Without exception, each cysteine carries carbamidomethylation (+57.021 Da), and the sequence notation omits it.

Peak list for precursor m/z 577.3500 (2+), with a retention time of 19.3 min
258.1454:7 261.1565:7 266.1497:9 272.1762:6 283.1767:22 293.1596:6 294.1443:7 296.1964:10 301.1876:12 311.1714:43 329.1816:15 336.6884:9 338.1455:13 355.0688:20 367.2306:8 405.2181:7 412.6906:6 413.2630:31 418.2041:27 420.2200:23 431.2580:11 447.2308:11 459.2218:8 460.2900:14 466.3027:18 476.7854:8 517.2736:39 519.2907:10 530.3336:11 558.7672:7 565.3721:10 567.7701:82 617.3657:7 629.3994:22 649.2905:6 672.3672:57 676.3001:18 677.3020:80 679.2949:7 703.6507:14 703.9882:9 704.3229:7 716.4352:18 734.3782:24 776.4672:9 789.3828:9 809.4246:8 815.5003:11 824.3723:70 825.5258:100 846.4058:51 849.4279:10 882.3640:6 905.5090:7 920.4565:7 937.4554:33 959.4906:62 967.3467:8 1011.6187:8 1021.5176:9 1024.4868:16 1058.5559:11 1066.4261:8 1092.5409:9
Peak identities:
261.1565  y2
431.2580  y4
530.3336  y5
629.3994  y6
825.5258  y8
413.2630  y8^2+
1011.6187  y10
329.1816  b4
311.1714  b4-18
776.4672  b9-18
301.1876  a4
258.1454  ASV internal
296.1964  VPV internal
466.3027  PVVVA internal
565.3721  PVVVAV internal
Peptide: AASVPVVVAVNK [99%]
Intensity explained: 25%; Bond coverage: 6 of 11; Neutral mass: 1152.685 Da; Order not fixed by the main ion series: S3-V4, P5-V6, A9-V10, N11-K12
Probably mixed in: QSLFCVNER [z=2] - y3 418.2041, y4 517.2736, y5 677.3020, y6 824.3723, y7 937.4554, y8 1024.4868

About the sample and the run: The digesting enzyme was trypsin. Spectra were recorded on Orbitrap Exploris 480 using HCD fragmentation.